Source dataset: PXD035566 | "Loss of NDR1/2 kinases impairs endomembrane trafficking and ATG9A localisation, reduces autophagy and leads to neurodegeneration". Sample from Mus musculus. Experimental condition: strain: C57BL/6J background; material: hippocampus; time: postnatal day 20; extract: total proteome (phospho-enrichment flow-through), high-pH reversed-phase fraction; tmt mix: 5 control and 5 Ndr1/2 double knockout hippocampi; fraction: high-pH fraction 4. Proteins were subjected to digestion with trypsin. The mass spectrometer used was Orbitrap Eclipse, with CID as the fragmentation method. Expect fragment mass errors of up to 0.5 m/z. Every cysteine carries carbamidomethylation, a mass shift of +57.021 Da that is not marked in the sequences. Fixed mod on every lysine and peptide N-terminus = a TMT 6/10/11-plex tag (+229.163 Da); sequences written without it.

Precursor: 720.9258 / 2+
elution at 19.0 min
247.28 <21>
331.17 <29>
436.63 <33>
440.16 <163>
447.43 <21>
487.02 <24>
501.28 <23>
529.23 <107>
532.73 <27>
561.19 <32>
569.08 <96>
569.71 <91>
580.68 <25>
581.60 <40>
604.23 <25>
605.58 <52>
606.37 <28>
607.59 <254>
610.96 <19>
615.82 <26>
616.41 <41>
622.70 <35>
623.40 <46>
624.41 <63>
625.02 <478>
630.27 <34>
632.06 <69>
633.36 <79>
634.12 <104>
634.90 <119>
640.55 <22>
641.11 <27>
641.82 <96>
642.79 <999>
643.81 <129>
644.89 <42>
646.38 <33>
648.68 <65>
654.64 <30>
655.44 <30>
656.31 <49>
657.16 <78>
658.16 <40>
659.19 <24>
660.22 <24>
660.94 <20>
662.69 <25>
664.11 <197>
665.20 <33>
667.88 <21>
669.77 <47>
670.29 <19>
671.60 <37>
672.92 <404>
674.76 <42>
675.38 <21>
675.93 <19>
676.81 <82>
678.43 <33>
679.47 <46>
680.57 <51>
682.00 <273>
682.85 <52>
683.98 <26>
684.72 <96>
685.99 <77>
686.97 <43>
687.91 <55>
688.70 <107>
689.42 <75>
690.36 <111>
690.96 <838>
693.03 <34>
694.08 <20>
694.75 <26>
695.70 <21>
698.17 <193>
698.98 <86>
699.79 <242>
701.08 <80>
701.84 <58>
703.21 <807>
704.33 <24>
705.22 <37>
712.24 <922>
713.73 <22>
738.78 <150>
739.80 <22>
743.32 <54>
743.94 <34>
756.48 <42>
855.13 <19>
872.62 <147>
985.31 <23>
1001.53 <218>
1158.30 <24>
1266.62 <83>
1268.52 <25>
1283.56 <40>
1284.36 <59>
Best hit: KREEHQR
Conf.: good
Modifications: only the fixed ones | Chemical formula: C55[13C]8H107N19[15N]2O17 | Calculated mass: 1439.8363 Da | Mass error: +0.5 ppm | Matched intensity: 26% | Bond coverage: 5 of 6 | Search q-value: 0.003 | From protein: Afadin (Afdn, Q9QZQ1) | Position in protein: 1410-1416 | Stretches of unproven order: K1-R2
Identified fragments: [(440.16, "y3"), (569.08, "y4"), (569.71, "b5^2+"), (625.02, "b6-18^2+"), (634.12, "b6^2+"), (698.17, "y5"), (698.98, "y5 M+1"), (712.24, "precursor-18^2+"), (743.32, "b2"), (872.62, "b3"), (1001.53, "b4"), (1266.62, "b6")]